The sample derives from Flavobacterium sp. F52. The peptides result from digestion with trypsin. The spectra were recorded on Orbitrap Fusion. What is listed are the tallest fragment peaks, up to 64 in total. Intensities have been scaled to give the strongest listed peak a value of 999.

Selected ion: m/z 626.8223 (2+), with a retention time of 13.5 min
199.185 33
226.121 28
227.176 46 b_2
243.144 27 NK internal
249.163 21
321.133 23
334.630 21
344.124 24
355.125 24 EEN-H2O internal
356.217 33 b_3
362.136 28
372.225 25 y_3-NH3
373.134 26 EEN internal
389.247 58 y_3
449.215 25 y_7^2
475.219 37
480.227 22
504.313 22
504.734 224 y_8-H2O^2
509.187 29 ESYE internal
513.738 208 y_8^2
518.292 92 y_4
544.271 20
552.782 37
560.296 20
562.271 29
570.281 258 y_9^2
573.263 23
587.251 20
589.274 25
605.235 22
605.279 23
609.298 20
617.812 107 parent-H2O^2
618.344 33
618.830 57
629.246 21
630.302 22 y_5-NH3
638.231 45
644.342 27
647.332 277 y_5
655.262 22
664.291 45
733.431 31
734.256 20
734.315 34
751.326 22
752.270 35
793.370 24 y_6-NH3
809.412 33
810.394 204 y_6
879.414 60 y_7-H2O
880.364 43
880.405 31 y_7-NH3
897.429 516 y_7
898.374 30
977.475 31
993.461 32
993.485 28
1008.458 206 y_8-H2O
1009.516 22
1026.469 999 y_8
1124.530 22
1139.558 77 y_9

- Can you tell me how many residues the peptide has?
  Length: 10 residues.

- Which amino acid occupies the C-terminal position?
  Residue: lysine (K).

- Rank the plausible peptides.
  LIESYEENKK - confident, 99%

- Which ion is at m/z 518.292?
  Peak m/z 518.292 -> y_4: the last 4 residues (ENKK), charge 1+.

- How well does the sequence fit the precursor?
  Compared with the calculated m/z (626.8246), the error amounts to -3.7 ppm.

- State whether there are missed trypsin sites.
  The enzyme failed to cut after K9, giving a count of 1.

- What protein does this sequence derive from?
  Helix-turn-helix domain-containing protein (SAMN02927916_0265, A0ABY0M5M3, Flavobacterium anhuiense), residues 106 to 115.